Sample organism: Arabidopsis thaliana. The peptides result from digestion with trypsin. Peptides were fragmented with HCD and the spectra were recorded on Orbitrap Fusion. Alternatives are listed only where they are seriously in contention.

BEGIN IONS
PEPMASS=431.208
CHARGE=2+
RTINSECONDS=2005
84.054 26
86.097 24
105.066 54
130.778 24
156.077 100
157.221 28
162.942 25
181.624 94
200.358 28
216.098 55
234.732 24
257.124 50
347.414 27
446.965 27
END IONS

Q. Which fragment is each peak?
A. 156.077 y1 +H, 257.124 y2 +T, 216.098 b2 +SQ, 86.097 imm. L/I

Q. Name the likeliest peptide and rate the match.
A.
1. SQLFETH	very likely

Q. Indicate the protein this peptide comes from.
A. Vacuolar protein sorting-associated protein 51 homolog (VPS51, Q0WQ75), residues 655 to 661; the same sequence is also encoded elsewhere (other genes: 3).